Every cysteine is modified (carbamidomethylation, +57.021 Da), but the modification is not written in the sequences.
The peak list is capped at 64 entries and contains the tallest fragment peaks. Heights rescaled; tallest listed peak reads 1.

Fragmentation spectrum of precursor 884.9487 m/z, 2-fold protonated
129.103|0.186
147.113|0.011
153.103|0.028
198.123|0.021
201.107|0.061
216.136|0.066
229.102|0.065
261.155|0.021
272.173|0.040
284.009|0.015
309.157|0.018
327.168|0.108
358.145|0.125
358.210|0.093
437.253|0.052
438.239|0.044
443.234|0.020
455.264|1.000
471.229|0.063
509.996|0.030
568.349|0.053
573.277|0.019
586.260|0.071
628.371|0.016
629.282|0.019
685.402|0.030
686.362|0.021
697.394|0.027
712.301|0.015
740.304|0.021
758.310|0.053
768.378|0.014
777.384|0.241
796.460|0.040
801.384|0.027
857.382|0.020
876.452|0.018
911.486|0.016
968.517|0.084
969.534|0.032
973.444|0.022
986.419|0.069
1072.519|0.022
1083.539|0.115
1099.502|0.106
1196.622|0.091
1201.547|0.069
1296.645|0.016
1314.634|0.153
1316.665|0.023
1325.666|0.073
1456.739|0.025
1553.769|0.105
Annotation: 147.113 = y1 +K, 261.155 = y2 +N, 358.210 = y3 +P, 455.264 = y4 +P, 568.349 = y5 +I, 697.394 = y6 +E, 796.460 = y7 +V, 911.486 = y8 +D, 968.517 = y9 +G, 1083.539 = y10 +D, 1196.622 = y11 +I, 1325.666 = y12 +E, 1553.769 = y14 +PM, 777.384 = y14^2+, 216.136 = b2 +SK, 573.277 = b5 +PME, 686.362 = b6 +I, 801.384 = b7 +D, 973.444 = b9 +GD, 1072.519 = b10 +V, 1201.547 = b11 +E, 1314.634 = b12 +I, 129.103 = y1-H2O, 437.253 = y4-H2O, 438.239 = y4-NH3, 768.378 = y14-H2O^2+, 198.123 = b2-H2O, 201.107 = int. PM-CO, 229.102 = int. PM, 309.157 = int. PPN, 358.145 = int. PME, 471.229 = int. PMEI, 586.260 = int. PMEID
What it could be:
1) SKPMEIDGDVEIPPNK | very strong, 99%
Modifications: none
Error: +6.5 ppm
Matched intensity: 81%
Bond coverage: 13 of 15
From protein: F-box-like/WD repeat-containing protein TBL1Y (TBL1Y, Q9BQ87)
Residues whose order the peaks leave open: S1-K2, P3-M4

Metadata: The biological material was derived from Homo sapiens. The technique used to fragment the peptides was HCD.